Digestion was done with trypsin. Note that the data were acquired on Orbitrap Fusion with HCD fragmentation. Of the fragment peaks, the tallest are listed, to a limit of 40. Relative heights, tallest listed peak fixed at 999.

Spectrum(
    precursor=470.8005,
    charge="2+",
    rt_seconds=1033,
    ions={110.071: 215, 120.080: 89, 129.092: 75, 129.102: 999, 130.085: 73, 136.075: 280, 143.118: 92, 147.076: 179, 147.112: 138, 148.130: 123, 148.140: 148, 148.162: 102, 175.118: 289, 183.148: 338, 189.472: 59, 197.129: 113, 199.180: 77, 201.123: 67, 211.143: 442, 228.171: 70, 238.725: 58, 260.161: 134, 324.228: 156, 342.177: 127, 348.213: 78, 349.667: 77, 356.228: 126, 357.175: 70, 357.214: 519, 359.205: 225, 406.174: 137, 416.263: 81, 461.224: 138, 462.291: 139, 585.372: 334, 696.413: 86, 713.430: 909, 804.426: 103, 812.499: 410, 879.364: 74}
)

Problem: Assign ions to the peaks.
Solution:
y_1	175.118
y_3	359.205
y_5	585.372
y_6	713.430
y_6++	357.214
y_7	812.499
b_2	228.171
b_3	356.228
y_3-NH3	342.177
y_6-NH3	696.413
y_6-H2O++	348.213
b_2-NH3	211.143
prec-NH3++	462.291
int LLP	324.228

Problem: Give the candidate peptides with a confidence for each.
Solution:
- KVQLLPSR (99%)